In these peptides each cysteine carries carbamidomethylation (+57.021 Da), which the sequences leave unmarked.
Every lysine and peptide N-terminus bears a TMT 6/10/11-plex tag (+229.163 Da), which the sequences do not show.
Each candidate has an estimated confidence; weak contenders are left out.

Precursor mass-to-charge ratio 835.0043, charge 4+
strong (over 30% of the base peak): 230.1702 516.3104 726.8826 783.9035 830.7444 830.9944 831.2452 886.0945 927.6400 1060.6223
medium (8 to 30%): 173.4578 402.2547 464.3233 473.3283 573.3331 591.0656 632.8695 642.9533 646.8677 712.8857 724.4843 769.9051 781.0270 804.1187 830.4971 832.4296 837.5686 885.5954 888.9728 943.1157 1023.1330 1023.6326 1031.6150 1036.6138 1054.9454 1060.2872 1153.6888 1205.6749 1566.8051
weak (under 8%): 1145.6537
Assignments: [(473.3283, "y2 +PK"), (927.6400, "y4 +PK"), (464.3233, "y4^2+"), (642.9533, "y5^2+ +K"), (724.4843, "y6^2+ +Y"), (781.0270, "y7^2+ +I"), (837.5686, "y8^2+ +I"), (886.0945, "y9^2+ +P"), (591.0656, "y9^3+"), (943.1157, "y10^2+ +N"), (1023.1330, "y11^2+ +C"), (1153.6888, "y13^2+ +NF"), (402.2547, "b3^2+ +SKE"), (1031.6150, "b5 +LD"), (516.3104, "b5^2+"), (1145.6537, "b6 +N"), (573.3331, "b6^2+"), (646.8677, "b7^2+ +F"), (726.8826, "b8^2+ +C"), (1566.8051, "b9 +N"), (783.9035, "b9^2+"), (832.4296, "b10^2+ +P"), (888.9728, "b11^2+ +I"), (1205.6749, "b14^2+ +IYK"), (804.1187, "b14^3+"), (830.4971, "p-H2O^4+"), (830.7444, "p-NH3^4+"), (230.1702, "intact tag"), (830.9944, "p-NH3^4+ iso1"), (831.2452, "p-NH3^4+ iso2"), (1023.6326, "y11^2+ iso1")]
Putative IDs:
#1 SKELDNFCNPIIYKPKPK [90%]
Precursor mass error: +6.8 ppm
Explained intensity: 86%
Cleavages seen: 12 of 17
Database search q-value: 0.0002
Organism: Homo sapiens
Measured neutral mass: 3335.988 Da
Stretches of unproven order: S1-E3, L4-D5, P15-K16, P17-K18

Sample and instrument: Sample species: Homo sapiens. Recorded for this sample: material: sperm from semen; clinical group: normal. Enzyme used for proteolysis: trypsin. These are HCD spectra acquired on Orbitrap Fusion.